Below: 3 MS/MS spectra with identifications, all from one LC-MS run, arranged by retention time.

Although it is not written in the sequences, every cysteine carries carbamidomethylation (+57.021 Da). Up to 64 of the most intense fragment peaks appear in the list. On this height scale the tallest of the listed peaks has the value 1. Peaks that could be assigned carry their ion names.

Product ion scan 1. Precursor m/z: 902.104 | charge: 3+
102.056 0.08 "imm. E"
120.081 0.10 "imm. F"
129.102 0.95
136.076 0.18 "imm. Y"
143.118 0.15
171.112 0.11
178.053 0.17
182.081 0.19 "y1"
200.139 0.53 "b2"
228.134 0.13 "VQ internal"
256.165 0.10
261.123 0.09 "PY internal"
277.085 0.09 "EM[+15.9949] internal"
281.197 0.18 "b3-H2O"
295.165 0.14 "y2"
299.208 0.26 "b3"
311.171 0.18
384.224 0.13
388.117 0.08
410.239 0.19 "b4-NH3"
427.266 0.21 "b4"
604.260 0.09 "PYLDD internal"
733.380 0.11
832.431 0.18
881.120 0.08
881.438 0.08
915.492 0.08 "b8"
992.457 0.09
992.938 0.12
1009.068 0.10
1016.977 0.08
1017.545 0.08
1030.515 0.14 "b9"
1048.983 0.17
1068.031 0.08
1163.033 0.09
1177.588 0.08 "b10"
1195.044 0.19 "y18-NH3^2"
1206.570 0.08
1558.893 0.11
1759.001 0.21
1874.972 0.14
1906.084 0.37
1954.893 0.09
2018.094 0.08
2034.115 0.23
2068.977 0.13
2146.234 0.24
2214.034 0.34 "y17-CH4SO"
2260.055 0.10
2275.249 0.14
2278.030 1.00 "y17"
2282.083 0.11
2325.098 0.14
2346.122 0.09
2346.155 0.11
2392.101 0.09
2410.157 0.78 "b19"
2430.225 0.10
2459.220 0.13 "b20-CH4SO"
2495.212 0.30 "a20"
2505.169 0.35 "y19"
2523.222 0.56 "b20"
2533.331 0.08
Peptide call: AKVQPYLDDFQKKWQEEM[+15.9949]ELY (confidence 0.90)
Intensity explained: 53%
Bond coverage: 8 of 20
Organism: Homo sapiens

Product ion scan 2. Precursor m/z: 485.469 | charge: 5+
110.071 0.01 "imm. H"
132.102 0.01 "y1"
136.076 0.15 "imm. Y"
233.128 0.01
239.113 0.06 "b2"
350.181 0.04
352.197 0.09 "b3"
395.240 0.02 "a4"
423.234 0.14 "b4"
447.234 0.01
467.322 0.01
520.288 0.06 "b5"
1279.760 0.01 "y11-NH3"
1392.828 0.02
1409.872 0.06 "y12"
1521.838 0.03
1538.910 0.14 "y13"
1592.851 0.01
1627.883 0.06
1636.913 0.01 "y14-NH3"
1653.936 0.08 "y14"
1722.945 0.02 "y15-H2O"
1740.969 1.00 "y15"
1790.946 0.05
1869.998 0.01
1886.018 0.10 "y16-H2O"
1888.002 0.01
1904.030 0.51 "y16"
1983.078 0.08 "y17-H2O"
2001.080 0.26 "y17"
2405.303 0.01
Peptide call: THLAPYSDELRQRLAARLEAL (confidence 0.90)
Intensity explained: 91%
Bond coverage: 9 of 20
Organism: Homo sapiens

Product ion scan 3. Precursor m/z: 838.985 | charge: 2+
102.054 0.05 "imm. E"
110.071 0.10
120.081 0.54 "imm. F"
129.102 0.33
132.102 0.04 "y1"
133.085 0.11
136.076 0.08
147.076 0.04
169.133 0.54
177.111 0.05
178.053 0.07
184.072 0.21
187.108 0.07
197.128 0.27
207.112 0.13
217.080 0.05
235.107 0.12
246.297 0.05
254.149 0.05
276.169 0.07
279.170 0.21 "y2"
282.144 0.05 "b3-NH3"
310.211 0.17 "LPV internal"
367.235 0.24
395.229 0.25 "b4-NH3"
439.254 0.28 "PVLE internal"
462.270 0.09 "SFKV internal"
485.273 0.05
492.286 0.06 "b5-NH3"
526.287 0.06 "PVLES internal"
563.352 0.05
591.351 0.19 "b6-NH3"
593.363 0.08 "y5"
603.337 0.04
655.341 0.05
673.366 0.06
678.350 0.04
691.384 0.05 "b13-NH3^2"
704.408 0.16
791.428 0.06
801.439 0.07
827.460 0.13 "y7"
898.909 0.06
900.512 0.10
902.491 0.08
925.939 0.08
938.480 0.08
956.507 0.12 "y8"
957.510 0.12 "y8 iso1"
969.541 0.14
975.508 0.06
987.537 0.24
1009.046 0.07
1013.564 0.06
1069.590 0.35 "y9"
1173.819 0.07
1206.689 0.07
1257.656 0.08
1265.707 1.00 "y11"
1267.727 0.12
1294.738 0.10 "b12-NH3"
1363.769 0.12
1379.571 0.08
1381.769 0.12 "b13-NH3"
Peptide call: QGLLPVLESFKVSFL (confidence 0.99)
Intensity explained: 47%
Bond coverage: 7 of 14
Organism: Homo sapiens

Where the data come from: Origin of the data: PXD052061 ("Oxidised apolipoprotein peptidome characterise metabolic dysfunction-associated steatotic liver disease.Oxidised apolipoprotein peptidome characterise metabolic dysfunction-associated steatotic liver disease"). The origin of the sample is Homo sapiens. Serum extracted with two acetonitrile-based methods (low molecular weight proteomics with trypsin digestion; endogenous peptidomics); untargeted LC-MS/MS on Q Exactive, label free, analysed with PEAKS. Experimental condition: material: serum. Undigested sample; no protease applied. Instrument used: Q Exactive.